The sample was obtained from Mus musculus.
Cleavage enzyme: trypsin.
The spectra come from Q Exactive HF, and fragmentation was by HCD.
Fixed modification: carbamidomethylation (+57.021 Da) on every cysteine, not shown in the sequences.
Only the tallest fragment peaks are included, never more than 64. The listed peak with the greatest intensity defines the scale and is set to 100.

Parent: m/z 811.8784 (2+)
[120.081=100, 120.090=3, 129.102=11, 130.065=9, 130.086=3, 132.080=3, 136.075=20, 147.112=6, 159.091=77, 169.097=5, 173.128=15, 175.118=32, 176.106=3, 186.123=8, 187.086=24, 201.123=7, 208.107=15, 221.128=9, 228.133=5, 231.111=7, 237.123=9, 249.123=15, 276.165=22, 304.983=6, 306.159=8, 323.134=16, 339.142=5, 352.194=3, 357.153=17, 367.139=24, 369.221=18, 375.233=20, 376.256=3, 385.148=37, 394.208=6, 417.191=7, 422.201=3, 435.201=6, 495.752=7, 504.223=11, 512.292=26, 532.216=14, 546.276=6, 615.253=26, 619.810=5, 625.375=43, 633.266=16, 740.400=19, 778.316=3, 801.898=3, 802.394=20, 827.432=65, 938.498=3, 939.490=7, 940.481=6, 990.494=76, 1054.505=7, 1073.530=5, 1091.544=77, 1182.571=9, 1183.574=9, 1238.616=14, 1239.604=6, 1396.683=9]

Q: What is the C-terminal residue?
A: Arginine, R.

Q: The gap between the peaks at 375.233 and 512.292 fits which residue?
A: The gap amounts to 137.059; the matching residue is histidine (H) at residue mass 137.059.

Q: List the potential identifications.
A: (pyro)-QSWFTYSDLHVTR - 99%

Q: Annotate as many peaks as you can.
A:
* 120.081 = Imm-F
* 136.075 = Imm-Y
* 159.091 = Imm-W
* 173.128 = internal VT-CO
* 175.118 = y1
* 201.123 = internal VT
* 221.128 = internal FT-CO
* 231.111 = internal FT-H2O
* 249.123 = internal FT
* 276.165 = y2
* 357.153 = a3
* 367.139 = b3-H2O
* 375.233 = y3
* 385.148 = b3
* 417.191 = internal WFT-H2O
* 435.201 = internal WFT
* 495.752 = y8++
* 504.223 = a4
* 512.292 = y4
* 532.216 = b4
* 546.276 = y9++
* 615.253 = b5-H2O
* 619.810 = y10++
* 625.375 = y5
* 633.266 = b5
* 740.400 = y6
* 778.316 = b6-H2O
* 827.432 = y7
* 990.494 = y8
* 1073.530 = y9-H2O
* 1091.544 = y9
* 1238.616 = y10